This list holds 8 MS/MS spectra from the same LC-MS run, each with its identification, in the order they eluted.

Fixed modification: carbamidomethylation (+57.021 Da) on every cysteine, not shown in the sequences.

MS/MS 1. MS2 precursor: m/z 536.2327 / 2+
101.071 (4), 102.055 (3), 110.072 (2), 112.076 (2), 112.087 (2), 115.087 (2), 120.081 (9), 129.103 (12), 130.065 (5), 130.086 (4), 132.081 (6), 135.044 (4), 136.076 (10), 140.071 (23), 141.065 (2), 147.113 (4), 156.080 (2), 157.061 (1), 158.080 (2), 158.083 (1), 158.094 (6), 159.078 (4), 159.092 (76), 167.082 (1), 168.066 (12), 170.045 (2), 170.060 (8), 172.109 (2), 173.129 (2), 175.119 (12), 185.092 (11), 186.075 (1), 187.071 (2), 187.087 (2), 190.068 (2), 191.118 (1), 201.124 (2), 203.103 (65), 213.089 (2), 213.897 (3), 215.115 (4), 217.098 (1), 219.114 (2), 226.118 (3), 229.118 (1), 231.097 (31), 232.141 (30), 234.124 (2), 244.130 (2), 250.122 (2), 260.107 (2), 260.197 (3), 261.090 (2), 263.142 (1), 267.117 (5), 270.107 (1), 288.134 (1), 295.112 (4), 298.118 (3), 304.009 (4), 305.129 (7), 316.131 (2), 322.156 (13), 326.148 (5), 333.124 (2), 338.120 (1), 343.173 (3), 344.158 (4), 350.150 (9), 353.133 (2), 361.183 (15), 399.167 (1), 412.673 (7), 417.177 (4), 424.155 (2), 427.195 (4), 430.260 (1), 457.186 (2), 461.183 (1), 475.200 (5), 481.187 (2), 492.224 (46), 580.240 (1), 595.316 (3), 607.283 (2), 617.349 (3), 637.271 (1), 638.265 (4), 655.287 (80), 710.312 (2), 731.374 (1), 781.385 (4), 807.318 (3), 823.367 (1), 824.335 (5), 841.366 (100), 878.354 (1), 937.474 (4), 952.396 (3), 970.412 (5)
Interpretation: TEWYMEGR (0.99)
Calculated mass: 1070.4491 Da
Error: +1.6 ppm
Matched intensity: 73%
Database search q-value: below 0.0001
Order not shown by the fragments: none
Matched peaks: 175.119 [y(1)], 232.141 [y(2)], 361.183 [y(3)], 492.224 [y(4)], 655.287 [y(5)], 841.366 [y(6)], 970.412 [y(7)], 231.097 [b(2)], 417.177 [b(3)], 580.240 [b(4)], 158.094 [y(1)-17], 215.115 [y(2)-17], 343.173 [y(3)-18], 344.158 [y(3)-17], 475.200 [y(4)-17], 637.271 [y(5)-18], 638.265 [y(5)-17], 824.335 [y(6)-17], 412.673 [y(6)-17^2], 952.396 [y(7)-18], 213.089 [b(2)-18], 399.167 [b(3)-18], 203.103 [a(2)], 159.078 [int EG-28], 187.071 [int EG], 261.090 [int ME], 267.117 [int YM-28], 288.134 [int EW-28], 295.112 [int YM], 298.118 [int EW-18], 316.131 [int EW], 322.156 [int WY-28], 350.150 [int WY], 424.155 [int YME], 102.055 [E immonium], 112.087 [R-17 immonium], 136.076 [Y immonium], 159.092 [W immonium]

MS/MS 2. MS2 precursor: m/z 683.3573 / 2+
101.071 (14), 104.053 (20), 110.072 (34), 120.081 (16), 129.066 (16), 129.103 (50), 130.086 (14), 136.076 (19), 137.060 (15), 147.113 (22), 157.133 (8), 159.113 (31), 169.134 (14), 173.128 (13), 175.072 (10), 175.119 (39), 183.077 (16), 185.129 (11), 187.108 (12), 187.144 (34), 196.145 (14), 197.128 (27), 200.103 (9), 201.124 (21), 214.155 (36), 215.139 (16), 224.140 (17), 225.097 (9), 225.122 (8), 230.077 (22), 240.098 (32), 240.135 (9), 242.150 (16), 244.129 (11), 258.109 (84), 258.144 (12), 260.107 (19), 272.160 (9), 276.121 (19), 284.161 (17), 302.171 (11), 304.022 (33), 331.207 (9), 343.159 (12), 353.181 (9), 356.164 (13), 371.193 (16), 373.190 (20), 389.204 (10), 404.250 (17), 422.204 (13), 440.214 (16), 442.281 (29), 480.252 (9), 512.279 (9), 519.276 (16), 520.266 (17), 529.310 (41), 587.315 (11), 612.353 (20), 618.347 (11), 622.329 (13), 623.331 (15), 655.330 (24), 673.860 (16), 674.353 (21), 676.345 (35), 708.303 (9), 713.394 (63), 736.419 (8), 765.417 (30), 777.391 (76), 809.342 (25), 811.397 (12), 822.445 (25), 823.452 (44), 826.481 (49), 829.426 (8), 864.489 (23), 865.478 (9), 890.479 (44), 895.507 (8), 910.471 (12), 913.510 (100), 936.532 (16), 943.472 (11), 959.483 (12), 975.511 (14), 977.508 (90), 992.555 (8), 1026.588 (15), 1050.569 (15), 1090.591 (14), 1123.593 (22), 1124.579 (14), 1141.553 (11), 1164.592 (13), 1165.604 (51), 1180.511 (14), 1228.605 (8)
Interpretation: SSTLSLTM(+15.99)SPAVR (0.99)
Calculated mass: 1364.6970 Da
Error: +2.3 ppm
Matched intensity: 39%
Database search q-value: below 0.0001
Order not shown by the fragments: P10-V12
Matched peaks: 175.119 [y(1)], 442.281 [y(4)], 529.310 [y(5)], 676.345 [y(6)], 777.391 [y(7)], 890.479 [y(8)], 977.508 [y(9)], 1090.591 [y(10)], 175.072 [b(2)], 276.121 [b(3)], 389.204 [b(4)], 512.279 [y(5)-17], 713.394 [y(7)-64], 826.481 [y(8)-64], 913.510 [y(9)-64], 480.252 [y(9)-18^2], 1026.588 [y(10)-64], 587.315 [y(11)-18^2], 258.109 [b(3)-18], 371.193 [b(4)-18], 674.353 [prec-18^2], 284.161 [int STL-18], 302.171 [int STL], 104.053 [M immonium]
Probable second peptide in the scan: QLMQVFVDKEK [z=2] - 147.113 [y(1)], 242.150 [b(2)], 373.190 [b(3)], 404.250 [y(3)], 519.276 [y(4)], 618.347 [y(5)], 765.417 [y(6)], 864.489 [y(7)]

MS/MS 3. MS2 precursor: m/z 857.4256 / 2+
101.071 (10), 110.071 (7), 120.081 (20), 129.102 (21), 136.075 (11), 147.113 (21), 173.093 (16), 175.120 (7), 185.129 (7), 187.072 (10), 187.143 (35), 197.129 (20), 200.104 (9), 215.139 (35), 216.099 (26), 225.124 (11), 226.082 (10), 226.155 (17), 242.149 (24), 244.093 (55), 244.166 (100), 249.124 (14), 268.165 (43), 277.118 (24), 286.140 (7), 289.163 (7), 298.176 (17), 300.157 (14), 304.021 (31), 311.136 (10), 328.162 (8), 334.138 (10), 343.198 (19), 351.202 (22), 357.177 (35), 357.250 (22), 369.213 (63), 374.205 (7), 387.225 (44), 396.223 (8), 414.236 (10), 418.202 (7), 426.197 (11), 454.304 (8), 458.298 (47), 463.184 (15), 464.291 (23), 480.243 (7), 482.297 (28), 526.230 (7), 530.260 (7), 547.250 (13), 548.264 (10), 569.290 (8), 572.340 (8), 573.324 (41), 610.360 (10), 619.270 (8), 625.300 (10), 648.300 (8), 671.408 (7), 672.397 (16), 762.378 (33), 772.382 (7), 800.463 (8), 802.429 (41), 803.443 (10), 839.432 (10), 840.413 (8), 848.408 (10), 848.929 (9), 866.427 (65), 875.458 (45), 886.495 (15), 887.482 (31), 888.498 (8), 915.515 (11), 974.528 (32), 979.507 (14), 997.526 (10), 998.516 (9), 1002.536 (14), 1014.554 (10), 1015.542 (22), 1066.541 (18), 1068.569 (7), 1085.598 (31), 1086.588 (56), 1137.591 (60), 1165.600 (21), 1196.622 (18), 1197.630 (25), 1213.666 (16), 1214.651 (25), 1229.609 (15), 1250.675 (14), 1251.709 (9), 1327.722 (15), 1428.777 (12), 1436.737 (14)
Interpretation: FEGEIYVLSKEEGGR as its M+1 isotope (0.90)
Calculated mass: 1711.8417 Da
Matched intensity: 18%
Order not shown by the fragments: F1-E2, S9-K10
Matched peaks: 175.120 [y(1)], 289.163 [y(3)], 418.202 [y(4)], 547.250 [y(5)], 762.378 [y(7)], 875.458 [y(8)], 974.528 [y(9)], 1137.591 [y(10)], 569.290 [y(10)^2], 1250.675 [y(11)], 1436.737 [y(13)], 277.118 [b(2)], 334.138 [b(3)], 463.184 [b(4)], 249.124 [a(2)], 848.408 [prec-17^2], 120.081 [F immonium], 136.075 [Y immonium]
Probable second peptide in the scan: ATITLQAQSQVNTLPK [z=2] - 147.113 [y(1)], 173.093 [b(2)], 244.166 [y(2)], 357.250 [y(3)], 387.225 [b(4)], 458.298 [y(4)], 572.340 [y(5)], 671.408 [y(6)], 886.495 [y(8)], 1014.554 [y(9)], 1085.598 [y(10)]

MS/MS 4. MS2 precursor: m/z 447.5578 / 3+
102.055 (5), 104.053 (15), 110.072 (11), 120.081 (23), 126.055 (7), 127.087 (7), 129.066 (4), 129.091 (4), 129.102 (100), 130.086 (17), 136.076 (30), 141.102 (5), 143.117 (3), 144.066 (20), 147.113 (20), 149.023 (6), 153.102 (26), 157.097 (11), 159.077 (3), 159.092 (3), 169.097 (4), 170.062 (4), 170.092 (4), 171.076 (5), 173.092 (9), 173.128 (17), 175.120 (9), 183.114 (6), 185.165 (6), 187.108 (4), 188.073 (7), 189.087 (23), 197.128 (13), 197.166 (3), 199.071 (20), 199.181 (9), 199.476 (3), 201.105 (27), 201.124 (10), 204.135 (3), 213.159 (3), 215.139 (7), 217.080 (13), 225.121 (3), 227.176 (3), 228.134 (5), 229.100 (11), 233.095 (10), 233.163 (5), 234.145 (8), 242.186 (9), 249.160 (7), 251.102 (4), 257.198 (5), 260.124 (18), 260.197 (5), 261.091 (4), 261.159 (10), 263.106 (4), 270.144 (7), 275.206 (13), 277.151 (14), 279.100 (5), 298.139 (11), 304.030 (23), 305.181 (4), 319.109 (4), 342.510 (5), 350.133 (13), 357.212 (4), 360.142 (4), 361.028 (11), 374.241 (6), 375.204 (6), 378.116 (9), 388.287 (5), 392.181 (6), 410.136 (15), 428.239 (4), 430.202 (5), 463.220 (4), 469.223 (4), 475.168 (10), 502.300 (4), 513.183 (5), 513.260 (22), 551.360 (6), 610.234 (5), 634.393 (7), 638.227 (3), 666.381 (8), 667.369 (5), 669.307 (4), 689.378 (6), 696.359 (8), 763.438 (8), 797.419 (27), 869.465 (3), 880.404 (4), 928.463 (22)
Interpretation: DTVPMMDYLKK (0.99)
Calculated mass: 1339.6516 Da
Error: -0.0 ppm
Matched intensity: 42%
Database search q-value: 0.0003
Order not shown by the fragments: D1-T2
Matched peaks: 147.113 [y(1)], 275.206 [y(2)], 388.287 [y(3)], 551.360 [y(4)], 666.381 [y(5)], 797.419 [y(6)], 928.463 [y(7)], 513.260 [y(8)^2], 342.510 [y(8)^3], 217.080 [b(2)], 129.102 [y(1)-18], 130.086 [y(1)-17], 257.198 [y(2)-18], 199.071 [b(2)-18], 298.139 [b(3)-18], 189.087 [a(2)], 360.142 [int PMM], 378.116 [int MMD], 392.181 [int DYL], 410.136 [int MDY], 475.168 [int PMMD], 638.227 [int PMMDY], 104.053 [M immonium], 136.076 [Y immonium]

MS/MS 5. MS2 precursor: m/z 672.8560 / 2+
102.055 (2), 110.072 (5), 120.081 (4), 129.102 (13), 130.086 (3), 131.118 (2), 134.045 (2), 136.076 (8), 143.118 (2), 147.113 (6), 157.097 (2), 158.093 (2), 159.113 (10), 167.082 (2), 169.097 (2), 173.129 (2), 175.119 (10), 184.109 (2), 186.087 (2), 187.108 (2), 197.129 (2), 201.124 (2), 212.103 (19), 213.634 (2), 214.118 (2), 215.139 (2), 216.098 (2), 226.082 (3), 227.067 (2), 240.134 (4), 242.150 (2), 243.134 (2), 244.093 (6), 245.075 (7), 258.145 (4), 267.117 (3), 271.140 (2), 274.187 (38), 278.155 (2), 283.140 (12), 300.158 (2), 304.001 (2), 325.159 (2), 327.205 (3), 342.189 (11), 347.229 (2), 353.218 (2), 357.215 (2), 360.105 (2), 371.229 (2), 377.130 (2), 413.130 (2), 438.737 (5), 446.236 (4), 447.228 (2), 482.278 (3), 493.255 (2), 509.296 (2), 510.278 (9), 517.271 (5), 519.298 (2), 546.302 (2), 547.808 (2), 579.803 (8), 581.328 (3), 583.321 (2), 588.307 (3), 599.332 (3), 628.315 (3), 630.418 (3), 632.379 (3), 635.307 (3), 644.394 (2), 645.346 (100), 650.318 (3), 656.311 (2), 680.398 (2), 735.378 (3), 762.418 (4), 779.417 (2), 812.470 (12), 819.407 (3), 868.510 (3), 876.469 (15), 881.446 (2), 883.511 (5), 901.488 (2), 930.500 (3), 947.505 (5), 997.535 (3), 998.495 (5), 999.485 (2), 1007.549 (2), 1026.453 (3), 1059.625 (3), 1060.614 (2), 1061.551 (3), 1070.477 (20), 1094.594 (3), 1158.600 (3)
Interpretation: SVPNAPM(+15.99)LGALMK (0.90)
Calculated mass: 1343.6941 Da
Error: +2.5 ppm
Matched intensity: 21%
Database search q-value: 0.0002
Order not shown by the fragments: S1-V2, G9-L11
Matched peaks: 147.113 [y(1)], 278.155 [y(2)], 519.298 [y(5)], 632.379 [y(6)], 779.417 [y(7)], 876.469 [y(8)], 438.737 [y(8)^2], 947.505 [y(9)], 1061.551 [y(10)], 1158.600 [y(11)], 579.803 [y(11)^2], 187.108 [b(2)], 129.102 [y(1)-18], 130.086 [y(1)-17], 812.470 [y(8)-64], 883.511 [y(9)-64], 547.808 [y(11)-64^2], 169.097 [b(2)-18], 762.418 [b(8)-64], 159.113 [a(2)]

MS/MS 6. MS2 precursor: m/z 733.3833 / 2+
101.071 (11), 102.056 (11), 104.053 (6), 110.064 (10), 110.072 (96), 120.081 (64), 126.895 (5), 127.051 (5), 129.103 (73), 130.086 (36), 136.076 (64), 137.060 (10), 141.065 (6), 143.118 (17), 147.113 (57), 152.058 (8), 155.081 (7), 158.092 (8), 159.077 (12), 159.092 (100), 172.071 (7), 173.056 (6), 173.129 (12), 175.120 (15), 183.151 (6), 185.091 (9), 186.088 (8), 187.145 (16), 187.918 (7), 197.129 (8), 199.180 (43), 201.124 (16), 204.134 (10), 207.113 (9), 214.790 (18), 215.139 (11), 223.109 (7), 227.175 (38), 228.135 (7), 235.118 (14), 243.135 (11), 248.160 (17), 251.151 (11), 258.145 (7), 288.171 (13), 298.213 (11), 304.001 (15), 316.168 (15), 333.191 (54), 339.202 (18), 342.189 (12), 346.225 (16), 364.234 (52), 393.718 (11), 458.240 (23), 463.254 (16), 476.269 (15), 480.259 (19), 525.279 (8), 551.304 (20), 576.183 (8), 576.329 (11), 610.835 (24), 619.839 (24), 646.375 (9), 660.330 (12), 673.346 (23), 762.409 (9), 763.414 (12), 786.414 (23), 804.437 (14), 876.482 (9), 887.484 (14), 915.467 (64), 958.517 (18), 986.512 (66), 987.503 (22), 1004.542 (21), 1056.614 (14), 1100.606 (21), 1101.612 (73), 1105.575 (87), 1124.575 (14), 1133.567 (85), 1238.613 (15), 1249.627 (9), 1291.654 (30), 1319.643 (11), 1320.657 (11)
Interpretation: NARPAYLEAFWK (0.99)
Calculated mass: 1464.7514 Da
Error: +0.5 ppm
Matched intensity: 50%
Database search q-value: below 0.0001
Order not shown by the fragments: N1-A2, P4-Y6
Matched peaks: 147.113 [y(1)], 333.191 [y(2)], 480.259 [y(3)], 551.304 [y(4)], 1124.575 [y(9)], 186.088 [b(2)], 342.189 [b(3)], 673.346 [b(6)], 786.414 [b(7)], 393.718 [b(7)^2], 915.467 [b(8)], 458.240 [b(8)^2], 986.512 [b(9)], 1133.567 [b(10)], 1319.643 [b(11)], 660.330 [b(11)^2], 129.103 [y(1)-18], 130.086 [y(1)-17], 316.168 [y(2)-17], 158.092 [a(2)], 1105.575 [a(10)], 1291.654 [a(11)], 102.056 [E immonium], 120.081 [F immonium], 136.076 [Y immonium], 159.092 [W immonium], 1320.657 [b(11) iso1]

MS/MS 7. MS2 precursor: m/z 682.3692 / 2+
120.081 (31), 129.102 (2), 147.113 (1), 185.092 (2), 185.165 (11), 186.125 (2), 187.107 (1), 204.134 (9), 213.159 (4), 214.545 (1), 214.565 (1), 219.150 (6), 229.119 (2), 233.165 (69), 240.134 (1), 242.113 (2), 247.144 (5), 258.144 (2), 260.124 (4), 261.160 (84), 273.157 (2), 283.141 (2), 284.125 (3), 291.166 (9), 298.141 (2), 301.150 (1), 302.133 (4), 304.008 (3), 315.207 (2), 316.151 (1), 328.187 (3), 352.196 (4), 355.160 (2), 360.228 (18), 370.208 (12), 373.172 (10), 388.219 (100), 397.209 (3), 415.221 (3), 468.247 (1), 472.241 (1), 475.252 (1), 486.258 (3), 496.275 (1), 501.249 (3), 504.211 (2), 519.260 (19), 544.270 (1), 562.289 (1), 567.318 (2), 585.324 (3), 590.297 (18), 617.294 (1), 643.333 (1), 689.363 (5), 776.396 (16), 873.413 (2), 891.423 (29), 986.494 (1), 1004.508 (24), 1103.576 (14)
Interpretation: LFVIDSVAMPSGK (0.99)
Calculated mass: 1362.7217 Da
Error: +1.6 ppm
Matched intensity: 93%
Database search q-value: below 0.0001
Order not shown by the fragments: L1-F2
Matched peaks: 147.113 [y(1)], 204.134 [y(2)], 291.166 [y(3)], 388.219 [y(4)], 519.260 [y(5)], 590.297 [y(6)], 689.363 [y(7)], 776.396 [y(8)], 891.423 [y(9)], 1004.508 [y(10)], 1103.576 [y(11)], 261.160 [b(2)], 360.228 [b(3)], 129.102 [y(1)-18], 186.125 [y(2)-18], 187.107 [y(2)-17], 273.157 [y(3)-18], 370.208 [y(4)-18], 501.249 [y(5)-18], 873.413 [y(9)-18], 986.494 [y(10)-18], 233.165 [a(2)], 185.092 [int PS], 185.165 [int VI-28], 213.159 [int VI], 219.150 [int FV-28], 229.119 [int ID], 240.134 [int SVA-18], 242.113 [int PSG], 247.144 [int FV], 258.144 [int SVA], 284.125 [int DSV-18], 298.141 [int IDS-18], 302.133 [int DSV], 316.151 [int IDS], 328.187 [int VID], 373.172 [int DSVA], 415.221 [int VIDS], 475.252 [int FVID], 120.081 [F immonium]

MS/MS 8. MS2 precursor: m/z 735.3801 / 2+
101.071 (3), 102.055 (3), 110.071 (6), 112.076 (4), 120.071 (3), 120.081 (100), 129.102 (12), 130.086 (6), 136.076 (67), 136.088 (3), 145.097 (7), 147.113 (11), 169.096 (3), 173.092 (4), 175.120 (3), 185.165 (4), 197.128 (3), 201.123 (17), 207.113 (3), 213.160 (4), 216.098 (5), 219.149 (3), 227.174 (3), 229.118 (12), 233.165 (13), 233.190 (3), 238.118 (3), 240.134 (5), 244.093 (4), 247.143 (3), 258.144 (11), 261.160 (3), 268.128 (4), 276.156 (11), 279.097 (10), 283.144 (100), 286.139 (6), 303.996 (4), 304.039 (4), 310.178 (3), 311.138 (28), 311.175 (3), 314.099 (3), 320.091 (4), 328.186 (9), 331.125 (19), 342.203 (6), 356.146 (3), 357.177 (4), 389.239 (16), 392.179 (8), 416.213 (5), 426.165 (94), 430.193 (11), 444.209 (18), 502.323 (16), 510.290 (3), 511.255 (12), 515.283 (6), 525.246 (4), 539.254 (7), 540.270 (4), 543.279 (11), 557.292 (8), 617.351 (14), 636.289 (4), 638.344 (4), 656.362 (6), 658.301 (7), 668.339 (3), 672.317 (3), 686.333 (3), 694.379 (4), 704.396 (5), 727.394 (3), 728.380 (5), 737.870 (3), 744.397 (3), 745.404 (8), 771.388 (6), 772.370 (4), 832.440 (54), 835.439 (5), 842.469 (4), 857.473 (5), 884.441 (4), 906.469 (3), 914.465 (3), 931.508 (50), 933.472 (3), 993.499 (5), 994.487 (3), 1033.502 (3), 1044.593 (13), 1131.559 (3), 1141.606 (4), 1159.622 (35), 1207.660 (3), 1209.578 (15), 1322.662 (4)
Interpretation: FYDIVSQDLIEK (0.99)
Calculated mass: 1468.7450 Da
Error: +0.5 ppm
Matched intensity: 76%
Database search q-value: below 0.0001
Order not shown by the fragments: F1-Y2
Matched peaks: 147.113 [y(1)], 276.156 [y(2)], 389.239 [y(3)], 502.323 [y(4)], 617.351 [y(5)], 745.404 [y(6)], 832.440 [y(7)], 931.508 [y(8)], 1044.593 [y(9)], 1159.622 [y(10)], 311.138 [b(2)], 426.165 [b(3)], 539.254 [b(4)], 129.102 [y(1)-18], 130.086 [y(1)-17], 258.144 [y(2)-18], 727.394 [y(6)-18], 728.380 [y(6)-17], 1141.606 [y(10)-18], 283.144 [a(2)], 511.255 [a(4)], 185.165 [int IV-28], 201.123 [int DI-28], 213.160 [int IV], 216.098 [int SQ], 227.174 [int LI], 229.118 [int DI], 244.093 [int QD], 279.097 [int YD], 328.186 [int DIV], 331.125 [int SQD], 342.203 [int DLI], 357.177 [int QDL], 392.179 [int YDI], 430.193 [int VSQD], 444.209 [int SQDL], 101.071 [Q immonium], 102.055 [E immonium], 120.081 [F immonium], 136.076 [Y immonium]

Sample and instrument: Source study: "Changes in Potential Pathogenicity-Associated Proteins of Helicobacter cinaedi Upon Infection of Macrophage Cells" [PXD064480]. Biological source: Helicobacter cinaedi CCUG 18818 = ATCC BAA-847. Bacterial cells lysed in SDS/urea, reduced with DTT, alkylated with iodoacetamide, trypsin digested, StageTip desalted; nanoLC on 50 cm C18 column, Q Exactive HF-X DDA top-15 HCD; Mascot and X! Tandem search. Sample conditions: strain: ATCC BAA-847. Digestion enzyme: trypsin.